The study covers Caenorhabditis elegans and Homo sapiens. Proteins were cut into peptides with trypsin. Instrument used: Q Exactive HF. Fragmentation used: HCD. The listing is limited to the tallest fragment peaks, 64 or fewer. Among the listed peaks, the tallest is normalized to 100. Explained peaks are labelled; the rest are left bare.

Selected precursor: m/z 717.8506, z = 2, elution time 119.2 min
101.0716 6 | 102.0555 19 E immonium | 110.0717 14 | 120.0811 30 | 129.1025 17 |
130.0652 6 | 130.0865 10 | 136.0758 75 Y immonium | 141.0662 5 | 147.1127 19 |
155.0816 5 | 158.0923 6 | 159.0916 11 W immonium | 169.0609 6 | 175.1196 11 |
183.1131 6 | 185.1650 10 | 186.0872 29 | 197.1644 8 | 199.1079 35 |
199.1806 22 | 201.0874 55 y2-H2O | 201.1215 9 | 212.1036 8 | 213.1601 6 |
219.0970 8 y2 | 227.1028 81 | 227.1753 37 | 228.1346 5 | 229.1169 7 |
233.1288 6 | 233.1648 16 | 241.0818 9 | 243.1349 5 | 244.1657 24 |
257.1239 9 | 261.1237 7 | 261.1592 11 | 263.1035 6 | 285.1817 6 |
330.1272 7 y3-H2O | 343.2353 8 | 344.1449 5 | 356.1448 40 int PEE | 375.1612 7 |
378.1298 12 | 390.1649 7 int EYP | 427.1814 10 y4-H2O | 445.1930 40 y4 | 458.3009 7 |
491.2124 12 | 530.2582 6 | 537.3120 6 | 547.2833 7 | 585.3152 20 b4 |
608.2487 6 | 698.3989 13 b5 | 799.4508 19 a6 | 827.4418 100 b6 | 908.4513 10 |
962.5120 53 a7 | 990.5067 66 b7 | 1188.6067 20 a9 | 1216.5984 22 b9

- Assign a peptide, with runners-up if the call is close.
  RIWELEYPEEA (99%)